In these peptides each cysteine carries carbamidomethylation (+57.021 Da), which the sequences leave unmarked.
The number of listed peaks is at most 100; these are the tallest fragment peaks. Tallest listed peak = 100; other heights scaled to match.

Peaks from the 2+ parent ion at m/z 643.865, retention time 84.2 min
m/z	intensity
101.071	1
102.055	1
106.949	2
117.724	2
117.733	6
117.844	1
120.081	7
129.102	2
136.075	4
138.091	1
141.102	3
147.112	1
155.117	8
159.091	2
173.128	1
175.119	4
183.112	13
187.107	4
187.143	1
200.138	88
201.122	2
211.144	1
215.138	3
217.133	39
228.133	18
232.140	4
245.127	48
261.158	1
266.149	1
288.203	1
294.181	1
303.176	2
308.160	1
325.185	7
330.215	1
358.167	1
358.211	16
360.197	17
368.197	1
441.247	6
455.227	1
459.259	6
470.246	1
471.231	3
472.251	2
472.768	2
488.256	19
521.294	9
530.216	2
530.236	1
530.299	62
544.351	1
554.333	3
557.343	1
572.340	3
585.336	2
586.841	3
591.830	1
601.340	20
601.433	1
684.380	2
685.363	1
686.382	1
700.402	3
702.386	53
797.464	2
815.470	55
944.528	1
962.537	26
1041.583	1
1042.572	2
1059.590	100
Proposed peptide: NLPFLTLQGAGR
Confidence: 99%
Other candidates: none
Mods: none
Elemental formula: C58H95N17O16
Calculated mass: 1285.7143 Da
Explained intensity: 89%
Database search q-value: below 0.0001
Observed mass: 1285.715 Da
Residues the ladder does not order: none
Identified fragments: 101.071: imm. Q | 120.081: imm. F | 175.119: y1 | 187.143: LT-CO internal | 200.138: a2 | 211.144: LP internal | 215.138: LT internal | 217.133: PF-CO internal | 228.133: b2 | 232.140: y2 | 245.127: PF internal | 261.158: FL internal | 303.176: y3 | 308.160: b3-NH3 | 325.185: b3 | 358.211: LPF internal | 360.197: y4 | 455.227: b4-NH3 | 459.259: PFLT internal | 471.231: y5-NH3 | 472.251: b4 | 472.768: y9-H2O++ | 488.256: y5 | 521.294: y10-H2O++ | 530.299: y10++ | 557.343: a5 | 572.340: PFLTL internal | 585.336: b5 | 586.841: y11++ | 601.340: y6 | 684.380: y7-H2O | 685.363: y7-NH3 | 686.382: b6 | 700.402: PFLTLQ internal | 702.386: y7 | 797.464: y8-H2O | 815.470: y8 | 944.528: y9-H2O | 962.537: y9 | 1041.583: y10-H2O | 1042.572: y10-NH3 | 1059.590: y10

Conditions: In terms of species, the sample is from Marchantia polymorpha. Conditions of this sample: run type: fraction series; material: thallus with rhizoids; pooled conditions: Tak-1, Tak-2, Mpfer-1, Mpmri-1; extract: strong cation exchange fractionation; fraction: SCX fraction 8. Digestion protease: trypsin. The instrument in this experiment was Q Exactive Plus; ions were fragmented by HCD.